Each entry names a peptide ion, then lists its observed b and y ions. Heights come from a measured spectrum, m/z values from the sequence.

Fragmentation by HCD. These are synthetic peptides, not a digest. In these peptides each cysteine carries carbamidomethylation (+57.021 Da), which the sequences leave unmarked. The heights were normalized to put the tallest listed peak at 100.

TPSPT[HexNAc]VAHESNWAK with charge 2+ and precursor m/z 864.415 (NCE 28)
147.113 = 23% (y1+) | 199.108 = 70% (b2+) | 218.150 = 23% (y2+) | 286.140 = 33% (b3+) |
404.229 = 21% (y3+) | 605.304 = 31% (y5+) | 721.849 = 9% (y11++) | 734.347 = 41% (y6+) |
765.365 = 6% (y12++) | 871.406 = 68% (y7+) | 942.443 = 100% (y8+) | 1041.511 = 25% (y9+) |
1529.723 = 9% (y12+)

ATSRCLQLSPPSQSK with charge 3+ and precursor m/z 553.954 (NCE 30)
147.113 = 2% (y1+) | 173.092 = 6% (b2+) | 273.648 = 1% (y5++) | 322.174 = 31% (y6++) |
345.174 = 5% (b6++) | 365.690 = 3% (y7++) | 409.203 = 17% (b7++) | 416.225 = 3% (b4+) |
449.235 = 4% (y4+) | 465.745 = 7% (b8++) | 509.261 = 5% (b9++) | 546.288 = 30% (y5+) |
576.256 = 3% (b5+) | 643.341 = 100% (y6+) | 689.340 = 11% (b6+) | 730.373 = 34% (y7+) |
744.385 = 8% (y13++) | 817.398 = 33% (b7+) | 843.457 = 13% (y8+) | 930.483 = 12% (b8+) |
1017.515 = 11% (b9+)

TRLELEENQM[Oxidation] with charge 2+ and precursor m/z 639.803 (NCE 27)
166.053 = 98% (y1+) | 258.156 = 13% (b2+) | 294.112 = 27% (y2+) | 371.240 = 8% (b3+) |
371.708 = 5% (b6++) | 408.155 = 18% (y3+) | 436.230 = 6% (b7++) | 493.251 = 10% (b8++) |
500.283 = 51% (b4+) | 537.197 = 6% (y4+) | 557.280 = 14% (b9++) | 613.367 = 66% (b5+) |
666.240 = 7% (y5+) | 742.409 = 88% (b6+) | 779.324 = 5% (y6+) | 871.452 = 91% (b7+) |
985.495 = 100% (b8+) | 1021.451 = 3% (y8+) | 1113.553 = 89% (b9+)

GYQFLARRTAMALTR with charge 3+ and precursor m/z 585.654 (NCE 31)
175.119 = 100% (y1+) | 221.092 = 33% (b2+) | 276.167 = 6% (y2+) | 349.151 = 40% (b3+) |
389.251 = 12% (y3+) | 460.261 = 27% (y8++) | 496.219 = 10% (b4+) | 496.775 = 48% (b8++) |
538.311 = 6% (y9++) | 547.299 = 15% (b9++) | 573.830 = 10% (y10++) | 582.817 = 8% (b10++) |
591.328 = 31% (y5+) | 630.372 = 12% (y11++) | 648.338 = 10% (b11++) | 662.365 = 29% (y6+) |
683.856 = 42% (b12++) | 703.906 = 13% (y12++) | 740.398 = 56% (b13++) | 763.413 = 33% (y7+) |
767.935 = 12% (y13++) | 790.922 = 67% (b14++)

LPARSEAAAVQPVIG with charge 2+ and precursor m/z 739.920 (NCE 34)
189.123 = 21% (y2+) | 211.144 = 2% (b2+) | 288.192 = 3% (y3+) | 385.245 = 36% (y4+) |
398.719 = 7% (b8++) | 434.238 = 26% (b9++) | 438.282 = 5% (b4+) | 483.772 = 15% (b10++) |
513.303 = 2% (y5+) | 547.801 = 17% (b11++) | 596.328 = 11% (b12++) | 645.862 = 1% (b13++) |
654.357 = 5% (b6+) | 725.394 = 4% (b7+) | 796.431 = 12% (b8+) | 867.468 = 54% (b9+) |
966.537 = 46% (b10+) | 1094.595 = 100% (b11+) | 1290.716 = 7% (b13+)

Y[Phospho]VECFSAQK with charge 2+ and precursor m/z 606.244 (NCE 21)
147.113 = 15% (y1+) | 275.171 = 7% (y2+) | 343.105 = 54% (b2+) | 346.208 = 11% (y3+) |
433.241 = 27% (y4+) | 435.195 = 11% (y7++) | 472.148 = 16% (b3+) | 484.729 = 5% (y8++) |
580.309 = 25% (y5+) | 632.179 = 11% (b4+) | 740.340 = 55% (y6+) | 779.247 = 8% (b5+) |
866.279 = 4% (b6+) | 869.382 = 100% (y7+) | 937.316 = 4% (b7+) | 968.451 = 1% (y8+) |
1065.375 = 12% (b8+)

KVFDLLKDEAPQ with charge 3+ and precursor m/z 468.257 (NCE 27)
147.076 = 36% (y1+) | 228.171 = 6% (b2+) | 244.129 = 100% (y2+) | 315.166 = 3% (y3+) |
375.239 = 6% (b3+) | 444.209 = 32% (y4+) | 480.282 = 10% (b8++) | 490.266 = 12% (b4+) |
544.803 = 17% (b9++) | 580.322 = 65% (b10++) | 603.350 = 14% (b5+) | 628.848 = 9% (b11++) |
687.331 = 4% (y6+) | 716.434 = 28% (b6+) | 844.529 = 3% (b7+) | 1159.636 = 1% (b10+)

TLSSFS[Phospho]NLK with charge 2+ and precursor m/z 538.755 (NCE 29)
147.113 = 16% (y1+) | 215.139 = 56% (b2+) | 260.197 = 6% (y2+) | 302.171 = 5% (b3+) |
374.240 = 5% (y3+) | 541.238 = 5% (y4+) | 688.307 = 3% (y5+) | 775.339 = 14% (y6+) |
862.371 = 100% (y7+)